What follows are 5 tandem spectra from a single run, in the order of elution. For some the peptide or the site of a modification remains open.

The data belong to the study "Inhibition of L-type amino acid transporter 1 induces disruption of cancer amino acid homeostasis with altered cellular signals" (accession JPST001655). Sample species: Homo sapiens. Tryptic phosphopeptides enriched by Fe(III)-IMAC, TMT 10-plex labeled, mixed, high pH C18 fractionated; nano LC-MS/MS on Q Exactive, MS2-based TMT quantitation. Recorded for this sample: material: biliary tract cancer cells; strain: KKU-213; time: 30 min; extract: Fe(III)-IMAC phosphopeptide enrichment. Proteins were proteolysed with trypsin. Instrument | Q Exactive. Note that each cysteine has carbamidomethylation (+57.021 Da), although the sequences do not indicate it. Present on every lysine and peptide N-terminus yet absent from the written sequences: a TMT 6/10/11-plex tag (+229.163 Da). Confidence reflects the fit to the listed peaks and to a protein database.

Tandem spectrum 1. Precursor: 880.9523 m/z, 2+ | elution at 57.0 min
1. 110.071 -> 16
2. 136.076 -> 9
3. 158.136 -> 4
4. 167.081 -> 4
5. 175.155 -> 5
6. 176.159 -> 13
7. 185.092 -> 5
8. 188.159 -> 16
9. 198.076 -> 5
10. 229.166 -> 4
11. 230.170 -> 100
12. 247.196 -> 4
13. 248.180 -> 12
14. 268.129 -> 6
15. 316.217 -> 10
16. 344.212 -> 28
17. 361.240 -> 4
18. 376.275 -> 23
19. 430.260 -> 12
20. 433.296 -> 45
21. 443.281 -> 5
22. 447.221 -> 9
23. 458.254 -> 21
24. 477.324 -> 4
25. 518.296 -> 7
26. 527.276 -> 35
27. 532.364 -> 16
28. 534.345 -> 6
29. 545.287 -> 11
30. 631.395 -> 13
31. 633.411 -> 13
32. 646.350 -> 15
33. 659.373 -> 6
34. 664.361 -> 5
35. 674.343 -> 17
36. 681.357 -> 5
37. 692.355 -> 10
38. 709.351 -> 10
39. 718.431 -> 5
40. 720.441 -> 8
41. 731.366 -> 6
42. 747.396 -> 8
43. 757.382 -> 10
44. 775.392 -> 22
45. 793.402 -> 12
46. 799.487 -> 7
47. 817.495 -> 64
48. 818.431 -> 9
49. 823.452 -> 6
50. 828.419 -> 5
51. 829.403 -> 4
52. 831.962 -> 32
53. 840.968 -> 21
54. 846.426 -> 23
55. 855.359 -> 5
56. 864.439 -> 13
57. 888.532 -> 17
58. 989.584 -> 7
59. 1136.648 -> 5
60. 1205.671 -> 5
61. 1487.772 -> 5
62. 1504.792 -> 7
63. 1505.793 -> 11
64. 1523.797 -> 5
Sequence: NNS(+79.97)FTAPSTVGK
Posterior probability: 90%
Not ruled out: NNSFT(+79.97)APSTVGK, probability 5%
Chemical formula: C68[13C]8H124N17[15N]2O26P
Intensity explained: 63%
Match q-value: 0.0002
Annotated peaks (first sequence):
1. 110.071 -> 16 (unknown)
2. 136.076 -> 9 (unknown)
3. 158.136 -> 4 (unknown)
4. 167.081 -> 4 (internal-PS-H2O)
5. 175.155 -> 5 (unknown)
6. 176.159 -> 13 (unknown)
7. 185.092 -> 5 (internal-PS)
8. 188.159 -> 16 (unknown)
9. 198.076 -> 5 (unknown)
10. 229.166 -> 4 (unknown)
11. 230.170 -> 100 (intact tag)
12. 247.196 -> 4 (unknown)
13. 248.180 -> 12 (unknown)
14. 268.129 -> 6 (unknown)
15. 316.217 -> 10 (a1)
16. 344.212 -> 28 (b1)
17. 361.240 -> 4 (unknown)
18. 376.275 -> 23 (y1)
19. 430.260 -> 12 (a2)
20. 433.296 -> 45 (y2)
21. 443.281 -> 5 (unknown)
22. 447.221 -> 9 (unknown)
23. 458.254 -> 21 (b2)
24. 477.324 -> 4 (unknown)
25. 518.296 -> 7 (unknown)
26. 527.276 -> 35 (b3-H3PO4)
27. 532.364 -> 16 (y3)
28. 534.345 -> 6 (unknown)
29. 545.287 -> 11 (unknown)
30. 631.395 -> 13 (unknown)
31. 633.411 -> 13 (y4)
32. 646.350 -> 15 (unknown)
33. 659.373 -> 6 (unknown)
34. 664.361 -> 5 (unknown)
35. 674.343 -> 17 (b4-H3PO4)
36. 681.357 -> 5 (unknown)
37. 692.355 -> 10 (unknown)
38. 709.351 -> 10 (y11^2+)
39. 718.431 -> 5 (unknown)
40. 720.441 -> 8 (y5)
41. 731.366 -> 6 (unknown)
42. 747.396 -> 8 (unknown)
43. 757.382 -> 10 (unknown)
44. 775.392 -> 22 (b5-H3PO4)
45. 793.402 -> 12 (unknown)
46. 799.487 -> 7 (y6-H2O)
47. 817.495 -> 64 (y6)
48. 818.431 -> 9 (unknown)
49. 823.452 -> 6 (unknown)
50. 828.419 -> 5 (unknown)
51. 829.403 -> 4 (unknown)
52. 831.962 -> 32 (prec-H3PO4^2+)
53. 840.968 -> 21 (unknown)
54. 846.426 -> 23 (b6-H3PO4)
55. 855.359 -> 5 (b5-H2O)
56. 864.439 -> 13 (unknown)
57. 888.532 -> 17 (y7)
58. 989.584 -> 7 (y8)
59. 1136.648 -> 5 (y9)
60. 1205.671 -> 5 (y10-H3PO4)
61. 1487.772 -> 5 (unknown)
62. 1504.792 -> 7 (unknown)
63. 1505.793 -> 11 (unknown)
64. 1523.797 -> 5 (unknown)

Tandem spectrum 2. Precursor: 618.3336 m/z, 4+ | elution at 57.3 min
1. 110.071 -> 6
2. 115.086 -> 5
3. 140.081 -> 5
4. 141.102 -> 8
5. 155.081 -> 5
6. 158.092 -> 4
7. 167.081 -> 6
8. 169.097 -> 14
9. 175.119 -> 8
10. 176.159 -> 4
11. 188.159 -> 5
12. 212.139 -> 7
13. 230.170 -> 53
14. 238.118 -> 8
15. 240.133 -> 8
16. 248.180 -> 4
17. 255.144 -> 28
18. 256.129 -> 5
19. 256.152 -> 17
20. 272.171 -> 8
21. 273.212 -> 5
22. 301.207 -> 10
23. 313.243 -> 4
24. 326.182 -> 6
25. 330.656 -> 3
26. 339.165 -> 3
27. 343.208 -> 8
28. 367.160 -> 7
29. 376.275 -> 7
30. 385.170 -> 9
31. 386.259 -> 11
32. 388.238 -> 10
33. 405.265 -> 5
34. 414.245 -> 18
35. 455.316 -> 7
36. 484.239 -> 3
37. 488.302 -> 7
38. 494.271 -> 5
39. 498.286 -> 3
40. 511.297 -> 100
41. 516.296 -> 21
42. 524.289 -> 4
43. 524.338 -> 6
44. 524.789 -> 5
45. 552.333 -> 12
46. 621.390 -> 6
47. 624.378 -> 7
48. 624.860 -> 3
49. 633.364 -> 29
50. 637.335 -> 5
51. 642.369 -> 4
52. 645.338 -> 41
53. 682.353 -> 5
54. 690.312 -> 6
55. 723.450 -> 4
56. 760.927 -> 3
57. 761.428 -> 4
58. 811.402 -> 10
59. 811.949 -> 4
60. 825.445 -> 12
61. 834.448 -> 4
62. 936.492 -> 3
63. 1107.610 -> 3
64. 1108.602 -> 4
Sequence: ASQEPS(+79.97)PKPGTEVIPAAPR
Posterior probability: 99%
Chemical formula: C100[13C]8H179N26[15N]2O35P
Intensity explained: 76%
Annotated peaks:
1. 110.071 -> 6 (unknown)
2. 115.086 -> 5 (unknown)
3. 140.081 -> 5 (unknown)
4. 141.102 -> 8 (internal-PA-CO)
5. 155.081 -> 5 (internal-PG)
6. 158.092 -> 4 (y1-NH3)
7. 167.081 -> 6 (unknown)
8. 169.097 -> 14 (internal-PA)
9. 175.119 -> 8 (y1)
10. 176.159 -> 4 (unknown)
11. 188.159 -> 5 (unknown)
12. 212.139 -> 7 (unknown)
13. 230.170 -> 53 (intact tag)
14. 238.118 -> 8 (internal-PGT-H2O)
15. 240.133 -> 8 (internal-PAA)
16. 248.180 -> 4 (unknown)
17. 255.144 -> 28 (y2-NH3)
18. 256.129 -> 5 (internal-PGT)
19. 256.152 -> 17 (y5^2+)
20. 272.171 -> 8 (y2)
21. 273.212 -> 5 (a1)
22. 301.207 -> 10 (b1)
23. 313.243 -> 4 (unknown)
24. 326.182 -> 6 (y3-NH3)
25. 330.656 -> 3 (unknown)
26. 339.165 -> 3 (unknown)
27. 343.208 -> 8 (y3)
28. 367.160 -> 7 (unknown)
29. 376.275 -> 7 (unknown)
30. 385.170 -> 9 (internal-PGTE)
31. 386.259 -> 11 (unknown)
32. 388.238 -> 10 (b2)
33. 405.265 -> 5 (unknown)
34. 414.245 -> 18 (y4)
35. 455.316 -> 7 (internal-PK)
36. 484.239 -> 3 (internal-PGTEV)
37. 488.302 -> 7 (a3)
38. 494.271 -> 5 (y5-NH3)
39. 498.286 -> 3 (b3-H2O)
40. 511.297 -> 100 (y5)
41. 516.296 -> 21 (b3)
42. 524.289 -> 4 (unknown)
43. 524.338 -> 6 (unknown)
44. 524.789 -> 5 (unknown)
45. 552.333 -> 12 (unknown)
46. 621.390 -> 6 (unknown)
47. 624.378 -> 7 (y6)
48. 624.860 -> 3 (unknown)
49. 633.364 -> 29 (b8-H3PO4^2+)
50. 637.335 -> 5 (unknown)
51. 642.369 -> 4 (unknown)
52. 645.338 -> 41 (b4)
53. 682.353 -> 5 (b8^2+)
54. 690.312 -> 6 (unknown)
55. 723.450 -> 4 (y7)
56. 760.927 -> 3 (b11-H3PO4^2+)
57. 761.428 -> 4 (b11-H3PO4^2+ isotope)
58. 811.402 -> 10 (unknown)
59. 811.949 -> 4 (unknown)
60. 825.445 -> 12 (b12-H3PO4^2+)
61. 834.448 -> 4 (unknown)
62. 936.492 -> 3 (unknown)
63. 1107.610 -> 3 (y11)
64. 1108.602 -> 4 (unknown)

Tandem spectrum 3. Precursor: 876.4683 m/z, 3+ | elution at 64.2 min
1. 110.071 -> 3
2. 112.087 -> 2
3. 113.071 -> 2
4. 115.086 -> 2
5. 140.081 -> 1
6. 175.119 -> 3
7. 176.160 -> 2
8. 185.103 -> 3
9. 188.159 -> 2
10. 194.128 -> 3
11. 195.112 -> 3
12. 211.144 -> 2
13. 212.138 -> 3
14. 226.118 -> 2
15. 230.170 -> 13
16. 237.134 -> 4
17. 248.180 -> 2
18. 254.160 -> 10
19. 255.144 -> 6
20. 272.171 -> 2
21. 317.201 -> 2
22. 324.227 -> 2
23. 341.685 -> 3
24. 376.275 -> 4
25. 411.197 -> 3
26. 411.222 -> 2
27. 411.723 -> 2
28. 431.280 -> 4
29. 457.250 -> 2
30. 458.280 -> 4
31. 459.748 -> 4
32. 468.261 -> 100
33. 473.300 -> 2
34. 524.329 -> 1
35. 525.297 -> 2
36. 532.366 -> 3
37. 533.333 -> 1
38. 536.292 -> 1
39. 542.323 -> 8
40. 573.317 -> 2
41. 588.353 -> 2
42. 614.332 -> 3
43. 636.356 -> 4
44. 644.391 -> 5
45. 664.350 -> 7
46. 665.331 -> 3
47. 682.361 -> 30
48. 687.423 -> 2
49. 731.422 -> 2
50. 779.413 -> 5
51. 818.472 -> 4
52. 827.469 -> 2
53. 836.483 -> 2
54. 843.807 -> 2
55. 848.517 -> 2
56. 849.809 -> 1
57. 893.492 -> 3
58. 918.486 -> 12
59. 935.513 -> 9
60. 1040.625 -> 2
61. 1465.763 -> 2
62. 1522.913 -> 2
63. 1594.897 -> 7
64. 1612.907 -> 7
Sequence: SRS(+79.97)PLLVTVVESDPRPQGQPR
Posterior probability: 85%
Chemical formula: C107[13C]4H189N33[15N]O37P
Intensity explained: 71%
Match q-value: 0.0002
Annotated peaks:
1. 110.071 -> 3 (unknown)
2. 112.087 -> 2 (immonium R-NH3)
3. 113.071 -> 2 (unknown)
4. 115.086 -> 2 (unknown)
5. 140.081 -> 1 (unknown)
6. 175.119 -> 3 (y1)
7. 176.160 -> 2 (unknown)
8. 185.103 -> 3 (unknown)
9. 188.159 -> 2 (unknown)
10. 194.128 -> 3 (unknown)
11. 195.112 -> 3 (unknown)
12. 211.144 -> 2 (internal-PL)
13. 212.138 -> 3 (unknown)
14. 226.118 -> 2 (internal-PQ)
15. 230.170 -> 13 (intact tag)
16. 237.134 -> 4 (unknown)
17. 248.180 -> 2 (unknown)
18. 254.160 -> 10 (y2-H2O)
19. 255.144 -> 6 (y2-NH3)
20. 272.171 -> 2 (y2)
21. 317.201 -> 2 (b1)
22. 324.227 -> 2 (internal-PLL)
23. 341.685 -> 3 (y6^2+)
24. 376.275 -> 4 (unknown)
25. 411.197 -> 3 (internal-PQGQ)
26. 411.222 -> 2 (y7-NH3^2+)
27. 411.723 -> 2 (unknown)
28. 431.280 -> 4 (unknown)
29. 457.250 -> 2 (y4)
30. 458.280 -> 4 (unknown)
31. 459.748 -> 4 (y8-NH3^2+)
32. 468.261 -> 100 (y8^2+)
33. 473.300 -> 2 (b2)
34. 524.329 -> 1 (unknown)
35. 525.297 -> 2 (unknown)
36. 532.366 -> 3 (unknown)
37. 533.333 -> 1 (b8-H3PO4^2+)
38. 536.292 -> 1 (internal-PRPQG)
39. 542.323 -> 8 (b3-H3PO4)
40. 573.317 -> 2 (b8-H2O^2+)
41. 588.353 -> 2 (unknown)
42. 614.332 -> 3 (unknown)
43. 636.356 -> 4 (unknown)
44. 644.391 -> 5 (unknown)
45. 664.350 -> 7 (internal-PRPQGQ)
46. 665.331 -> 3 (y6-NH3)
47. 682.361 -> 30 (y6)
48. 687.423 -> 2 (unknown)
49. 731.422 -> 2 (unknown)
50. 779.413 -> 5 (unknown)
51. 818.472 -> 4 (unknown)
52. 827.469 -> 2 (unknown)
53. 836.483 -> 2 (unknown)
54. 843.807 -> 2 (prec-H3PO4^3+)
55. 848.517 -> 2 (unknown)
56. 849.809 -> 1 (unknown)
57. 893.492 -> 3 (unknown)
58. 918.486 -> 12 (y8-NH3)
59. 935.513 -> 9 (y8)
60. 1040.625 -> 2 (unknown)
61. 1465.763 -> 2 (unknown)
62. 1522.913 -> 2 (unknown)
63. 1594.897 -> 7 (b13-H3PO4)
64. 1612.907 -> 7 (unknown)

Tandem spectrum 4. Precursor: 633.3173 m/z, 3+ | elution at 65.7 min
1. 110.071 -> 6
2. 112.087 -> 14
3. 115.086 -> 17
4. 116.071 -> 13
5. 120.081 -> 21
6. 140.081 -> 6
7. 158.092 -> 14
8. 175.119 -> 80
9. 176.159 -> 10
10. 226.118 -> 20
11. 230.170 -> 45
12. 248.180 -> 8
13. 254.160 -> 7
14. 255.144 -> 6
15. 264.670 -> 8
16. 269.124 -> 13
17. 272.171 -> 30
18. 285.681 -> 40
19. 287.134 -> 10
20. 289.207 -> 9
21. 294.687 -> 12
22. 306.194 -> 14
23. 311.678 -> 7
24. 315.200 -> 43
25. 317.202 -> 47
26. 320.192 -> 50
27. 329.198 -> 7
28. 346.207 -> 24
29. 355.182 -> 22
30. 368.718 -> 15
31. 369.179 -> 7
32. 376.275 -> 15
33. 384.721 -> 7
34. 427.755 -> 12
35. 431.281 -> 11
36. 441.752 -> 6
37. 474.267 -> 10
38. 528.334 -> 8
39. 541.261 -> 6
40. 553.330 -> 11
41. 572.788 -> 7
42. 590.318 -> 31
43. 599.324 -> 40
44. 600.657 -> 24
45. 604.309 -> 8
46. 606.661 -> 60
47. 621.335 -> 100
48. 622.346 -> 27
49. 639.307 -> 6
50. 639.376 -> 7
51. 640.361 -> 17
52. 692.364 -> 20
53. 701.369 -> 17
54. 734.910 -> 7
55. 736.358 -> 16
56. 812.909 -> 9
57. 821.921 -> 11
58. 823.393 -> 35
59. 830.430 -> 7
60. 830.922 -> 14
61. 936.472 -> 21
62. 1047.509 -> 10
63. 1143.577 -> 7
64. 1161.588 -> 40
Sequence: SPRS(+79.97)PQLSDFGLER
Posterior probability: 99%
Chemical formula: C76[13C]4H130N22[15N]O28P
Intensity explained: 59%
Annotated peaks:
1. 110.071 -> 6 (unknown)
2. 112.087 -> 14 (immonium R-NH3)
3. 115.086 -> 17 (unknown)
4. 116.071 -> 13 (unknown)
5. 120.081 -> 21 (immonium F)
6. 140.081 -> 6 (unknown)
7. 158.092 -> 14 (y1-NH3)
8. 175.119 -> 80 (y1)
9. 176.159 -> 10 (unknown)
10. 226.118 -> 20 (internal-PQ)
11. 230.170 -> 45 (intact tag)
12. 248.180 -> 8 (unknown)
13. 254.160 -> 7 (internal-PR)
14. 255.144 -> 6 (unknown)
15. 264.670 -> 8 (unknown)
16. 269.124 -> 13 (unknown)
17. 272.171 -> 30 (unknown)
18. 285.681 -> 40 (b3^2+)
19. 287.134 -> 10 (y2-NH3)
20. 289.207 -> 9 (a1)
21. 294.687 -> 12 (unknown)
22. 306.194 -> 14 (unknown)
23. 311.678 -> 7 (unknown)
24. 315.200 -> 43 (unknown)
25. 317.202 -> 47 (b1)
26. 320.192 -> 50 (b4-H3PO4^2+)
27. 329.198 -> 7 (unknown)
28. 346.207 -> 24 (unknown)
29. 355.182 -> 22 (unknown)
30. 368.718 -> 15 (b5-H3PO4^2+)
31. 369.179 -> 7 (b4^2+)
32. 376.275 -> 15 (unknown)
33. 384.721 -> 7 (unknown)
34. 427.755 -> 12 (unknown)
35. 431.281 -> 11 (unknown)
36. 441.752 -> 6 (unknown)
37. 474.267 -> 10 (y4)
38. 528.334 -> 8 (unknown)
39. 541.261 -> 6 (internal-PQLSD)
40. 553.330 -> 11 (b3-NH3)
41. 572.788 -> 7 (b8-H2O^2+)
42. 590.318 -> 31 (b9-H3PO4^2+)
43. 599.324 -> 40 (unknown)
44. 600.657 -> 24 (prec-H3PO4^3+)
45. 604.309 -> 8 (y5-NH3)
46. 606.661 -> 60 (unknown)
47. 621.335 -> 100 (y5)
48. 622.346 -> 27 (unknown)
49. 639.307 -> 6 (b9^2+)
50. 639.376 -> 7 (b4-H3PO4)
51. 640.361 -> 17 (unknown)
52. 692.364 -> 20 (b11-H3PO4^2+)
53. 701.369 -> 17 (unknown)
54. 734.910 -> 7 (unknown)
55. 736.358 -> 16 (y6)
56. 812.909 -> 9 (unknown)
57. 821.921 -> 11 (unknown)
58. 823.393 -> 35 (y7)
59. 830.430 -> 7 (unknown)
60. 830.922 -> 14 (unknown)
61. 936.472 -> 21 (y8)
62. 1047.509 -> 10 (y9-NH3)
63. 1143.577 -> 7 (y10-H2O)
64. 1161.588 -> 40 (y10)

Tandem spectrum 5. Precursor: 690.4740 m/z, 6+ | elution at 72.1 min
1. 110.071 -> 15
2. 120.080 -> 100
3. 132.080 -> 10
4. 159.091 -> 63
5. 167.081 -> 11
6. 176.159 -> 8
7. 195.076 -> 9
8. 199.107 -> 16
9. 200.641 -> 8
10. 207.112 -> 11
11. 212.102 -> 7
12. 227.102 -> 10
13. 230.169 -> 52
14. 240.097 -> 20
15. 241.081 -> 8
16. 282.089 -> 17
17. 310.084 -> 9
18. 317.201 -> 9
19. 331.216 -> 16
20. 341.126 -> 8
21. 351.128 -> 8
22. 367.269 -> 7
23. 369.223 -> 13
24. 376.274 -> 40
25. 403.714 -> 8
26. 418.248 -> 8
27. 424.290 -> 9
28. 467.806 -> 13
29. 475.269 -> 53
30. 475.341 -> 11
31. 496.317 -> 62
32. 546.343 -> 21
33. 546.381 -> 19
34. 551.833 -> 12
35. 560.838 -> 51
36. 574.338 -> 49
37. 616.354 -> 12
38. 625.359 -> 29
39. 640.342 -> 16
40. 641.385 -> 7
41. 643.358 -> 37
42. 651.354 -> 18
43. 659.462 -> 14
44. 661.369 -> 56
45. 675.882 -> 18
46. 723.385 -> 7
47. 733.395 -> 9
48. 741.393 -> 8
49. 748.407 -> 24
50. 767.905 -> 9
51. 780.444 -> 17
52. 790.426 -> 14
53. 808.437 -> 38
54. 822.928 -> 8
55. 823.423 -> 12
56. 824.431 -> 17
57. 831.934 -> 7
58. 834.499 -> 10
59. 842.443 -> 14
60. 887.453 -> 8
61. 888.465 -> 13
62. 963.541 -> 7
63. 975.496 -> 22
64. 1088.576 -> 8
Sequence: STGVSFWT(+79.97)QDSDENEQEQQS(+79.97)DTEEGSNKK
Posterior probability: 65%
Not ruled out: STGVSFWTQDS(+79.97)DENEQEQQS(+79.97)DTEEGSNKK, probability 30%
Annotated peaks (first sequence):
1. 110.071 -> 15 (unknown)
2. 120.080 -> 100 (immonium F)
3. 132.080 -> 10 (unknown)
4. 159.091 -> 63 (immonium W)
5. 167.081 -> 11 (unknown)
6. 176.159 -> 8 (unknown)
7. 195.076 -> 9 (unknown)
8. 199.107 -> 16 (unknown)
9. 200.641 -> 8 (unknown)
10. 207.112 -> 11 (unknown)
11. 212.102 -> 7 (unknown)
12. 227.102 -> 10 (unknown)
13. 230.169 -> 52 (intact tag)
14. 240.097 -> 20 (unknown)
15. 241.081 -> 8 (unknown)
16. 282.089 -> 17 (unknown)
17. 310.084 -> 9 (unknown)
18. 317.201 -> 9 (b1)
19. 331.216 -> 16 (y5^3+)
20. 341.126 -> 8 (unknown)
21. 351.128 -> 8 (unknown)
22. 367.269 -> 7 (y2^2+)
23. 369.223 -> 13 (unknown)
24. 376.274 -> 40 (y1)
25. 403.714 -> 8 (unknown)
26. 418.248 -> 8 (b2)
27. 424.290 -> 9 (y3^2+)
28. 467.806 -> 13 (y4^2+)
29. 475.269 -> 53 (b3)
30. 475.341 -> 11 (unknown)
31. 496.317 -> 62 (y5^2+)
32. 546.343 -> 21 (a4)
33. 546.381 -> 19 (unknown)
34. 551.833 -> 12 (y6-H2O^2+)
35. 560.838 -> 51 (y6^2+)
36. 574.338 -> 49 (b4)
37. 616.354 -> 12 (y7-H2O^2+)
38. 625.359 -> 29 (y7^2+)
39. 640.342 -> 16 (unknown)
40. 641.385 -> 7 (unknown)
41. 643.358 -> 37 (b5-H2O)
42. 651.354 -> 18 (unknown)
43. 659.462 -> 14 (unknown)
44. 661.369 -> 56 (b5)
45. 675.882 -> 18 (y8^2+)
46. 723.385 -> 7 (unknown)
47. 733.395 -> 9 (y9^2+)
48. 741.393 -> 8 (unknown)
49. 748.407 -> 24 (unknown)
50. 767.905 -> 9 (y10-H3PO4^2+)
51. 780.444 -> 17 (a6)
52. 790.426 -> 14 (b6-H2O)
53. 808.437 -> 38 (b6)
54. 822.928 -> 8 (unknown)
55. 823.423 -> 12 (unknown)
56. 824.431 -> 17 (unknown)
57. 831.934 -> 7 (y11-H3PO4^2+)
58. 834.499 -> 10 (unknown)
59. 842.443 -> 14 (unknown)
60. 887.453 -> 8 (unknown)
61. 888.465 -> 13 (unknown)
62. 963.541 -> 7 (unknown)
63. 975.496 -> 22 (unknown)
64. 1088.576 -> 8 (unknown)